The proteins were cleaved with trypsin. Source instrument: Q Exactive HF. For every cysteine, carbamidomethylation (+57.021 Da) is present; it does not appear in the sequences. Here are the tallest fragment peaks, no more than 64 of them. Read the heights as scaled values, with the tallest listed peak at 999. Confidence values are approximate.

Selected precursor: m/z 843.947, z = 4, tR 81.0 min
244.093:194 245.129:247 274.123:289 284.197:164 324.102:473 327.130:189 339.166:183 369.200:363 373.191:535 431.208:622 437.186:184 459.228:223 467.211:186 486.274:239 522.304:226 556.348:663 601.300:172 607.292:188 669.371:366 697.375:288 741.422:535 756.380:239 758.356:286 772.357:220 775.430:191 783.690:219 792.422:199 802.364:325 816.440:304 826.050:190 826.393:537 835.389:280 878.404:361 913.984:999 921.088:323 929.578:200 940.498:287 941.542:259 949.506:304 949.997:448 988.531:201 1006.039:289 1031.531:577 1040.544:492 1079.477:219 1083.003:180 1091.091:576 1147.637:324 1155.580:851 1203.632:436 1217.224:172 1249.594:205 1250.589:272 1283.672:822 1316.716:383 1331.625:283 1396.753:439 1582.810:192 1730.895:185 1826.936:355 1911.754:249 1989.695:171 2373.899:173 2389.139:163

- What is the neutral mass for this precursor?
  Applying (m/z − 1.00728) × 4 yields 3371.759 Da.

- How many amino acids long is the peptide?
  It contains 29 residues.

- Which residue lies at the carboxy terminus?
  Arginine, written R.

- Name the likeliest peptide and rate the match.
  YCIGLNETQLGIIAPFWLKDTLENTIGHR (99%)

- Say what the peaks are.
  369.20  y3 +GHR
697.38  y6 +NTI
1040.54  y9 +TLE
1155.58  y10 +D
1283.67  y11 +K
1396.75  y12 +L
1826.94  y15 +PFW
913.98  y15++
949.51  y16++ +A
1006.04  y17++ +I
1091.09  y19++ +GI
1147.64  y20++ +L
324.10  b2 +YC
437.19  b3 +I
607.29  b5 +GL
1079.48  b9
1249.59  b11 +LG
940.50  y16-H2O++
284.20  IGL internal
431.21  PFW internal
1250.59  b11 M+1

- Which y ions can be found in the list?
  y3, y6, y9, y10, y11, y12, y15, y16, y17, y19 and y20.

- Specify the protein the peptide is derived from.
  Enoyl-CoA delta isomerase 1, mitochondrial (ECI1, P42126), residues 172 to 200.

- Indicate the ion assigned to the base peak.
  At m/z 913.984: y15++, corresponding to the last 15 residues (PFWLKDTLENTIGHR), charge 2+.